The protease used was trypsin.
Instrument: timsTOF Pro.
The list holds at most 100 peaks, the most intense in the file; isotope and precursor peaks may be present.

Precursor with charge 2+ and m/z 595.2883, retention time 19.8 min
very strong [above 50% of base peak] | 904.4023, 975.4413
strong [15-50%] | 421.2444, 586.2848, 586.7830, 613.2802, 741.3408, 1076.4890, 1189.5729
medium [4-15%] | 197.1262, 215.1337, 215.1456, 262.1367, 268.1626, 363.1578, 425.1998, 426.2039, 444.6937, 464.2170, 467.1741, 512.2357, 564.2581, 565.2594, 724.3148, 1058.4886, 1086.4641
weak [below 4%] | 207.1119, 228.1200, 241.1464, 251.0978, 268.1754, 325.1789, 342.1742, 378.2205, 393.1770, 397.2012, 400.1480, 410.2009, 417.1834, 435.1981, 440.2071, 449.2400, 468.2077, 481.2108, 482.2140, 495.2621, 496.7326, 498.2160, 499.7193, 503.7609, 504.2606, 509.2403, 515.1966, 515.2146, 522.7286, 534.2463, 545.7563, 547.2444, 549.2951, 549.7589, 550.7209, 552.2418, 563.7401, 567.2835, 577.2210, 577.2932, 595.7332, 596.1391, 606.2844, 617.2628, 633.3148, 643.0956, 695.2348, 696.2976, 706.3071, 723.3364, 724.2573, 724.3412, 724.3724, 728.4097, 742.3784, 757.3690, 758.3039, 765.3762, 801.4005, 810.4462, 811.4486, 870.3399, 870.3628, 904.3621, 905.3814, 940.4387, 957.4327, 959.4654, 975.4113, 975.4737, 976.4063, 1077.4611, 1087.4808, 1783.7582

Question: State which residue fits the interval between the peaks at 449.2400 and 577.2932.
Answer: With a residue mass of 128.0586, glutamine (Q) matches the gap of 128.0532.

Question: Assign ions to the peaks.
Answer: 197.13 is b2-H2O, 262.14 is y2, 268.16 is b3-H2O, 393.18 is YQT internal, 421.24 is a4, 425.20 is y3, 449.24 is b4, 467.17 is TSYD internal, 512.24 is y4, 577.29 is b5, 586.28 is precursor-H2O²⁺, 586.78 is precursor-H2O²⁺ M+1, 613.28 is y5, 723.34 is y6-H2O, 724.31 is y6-NH3, 724.34 is y6-H2O M+1, 741.34 is y6, 765.38 is b7, 904.40 is y7, 957.43 is y8-H2O, 975.44 is y8, 1058.49 is y9-H2O, 1076.49 is y9, 1189.57 is precursor

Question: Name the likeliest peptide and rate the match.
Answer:
- LTAYQTSYDK	0.99

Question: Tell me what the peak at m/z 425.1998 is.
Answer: Assignment for m/z 425.1998: y3, i.e. the last 3 residues (YDK), charge 1+.

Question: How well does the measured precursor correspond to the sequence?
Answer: Against the calculated m/z of 595.2904, the error is -3.5 ppm.